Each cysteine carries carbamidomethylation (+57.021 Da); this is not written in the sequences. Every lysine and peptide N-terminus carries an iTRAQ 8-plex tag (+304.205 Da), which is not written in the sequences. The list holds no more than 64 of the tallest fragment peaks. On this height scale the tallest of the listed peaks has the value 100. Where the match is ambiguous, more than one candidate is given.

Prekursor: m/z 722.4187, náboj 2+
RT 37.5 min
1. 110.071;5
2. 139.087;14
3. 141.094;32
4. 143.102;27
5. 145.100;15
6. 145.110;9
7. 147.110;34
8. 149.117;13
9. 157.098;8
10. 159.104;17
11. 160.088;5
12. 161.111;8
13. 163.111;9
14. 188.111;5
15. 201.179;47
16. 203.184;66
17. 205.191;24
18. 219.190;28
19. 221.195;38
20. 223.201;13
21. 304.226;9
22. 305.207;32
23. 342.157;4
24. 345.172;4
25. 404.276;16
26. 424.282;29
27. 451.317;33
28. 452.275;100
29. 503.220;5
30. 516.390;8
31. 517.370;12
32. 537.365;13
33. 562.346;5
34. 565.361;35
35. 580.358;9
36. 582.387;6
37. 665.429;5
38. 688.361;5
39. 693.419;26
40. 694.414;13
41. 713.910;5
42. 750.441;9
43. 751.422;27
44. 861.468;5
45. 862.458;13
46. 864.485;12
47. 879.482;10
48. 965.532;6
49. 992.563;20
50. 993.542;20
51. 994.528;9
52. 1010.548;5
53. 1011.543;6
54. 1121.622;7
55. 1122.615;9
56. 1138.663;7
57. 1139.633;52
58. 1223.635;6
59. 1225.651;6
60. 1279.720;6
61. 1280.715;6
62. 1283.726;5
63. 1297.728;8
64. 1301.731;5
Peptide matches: {"FLQGNEK": "99%"}
Modified residues: only the fixed ones; Chemical formula: C51[13C]14H106N16[15N]2O18; Theoretical neutral mass: 1442.8343 Da; Error: -7.9 ppm; Bond coverage: 6 of 6; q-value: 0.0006; Neutral mass: 1442.823 Da
Fragment assignments: b1 at 452.275; b2 at 565.361; y1 at 451.317; a1 at 424.282; y4 at 751.422; b3 at 693.419; y6 at 992.563; a2 at 537.365; y5-NH3 at 862.458; b5 at 864.485; y5 at 879.482; y2 at 580.358; b4 at 750.441; y5-H2O at 861.468; a3 at 665.429; y2-H2O at 562.346; precursor-NH3(2+) at 713.910

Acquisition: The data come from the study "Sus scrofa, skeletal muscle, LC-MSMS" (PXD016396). Source organism: Sus scrofa domesticus. Sample details: run type: fraction series; strain: Duroc x Landrace x Large White crossbred; material: longissimus dorsi skeletal muscle; multiplexed diets: control (1.31% lysine), lysine deficiency (0.83% lysine), lysine rescue, pooled reference; fraction: 14. The sample was digested using trypsin. Spectra were recorded on Orbitrap Fusion using HCD fragmentation.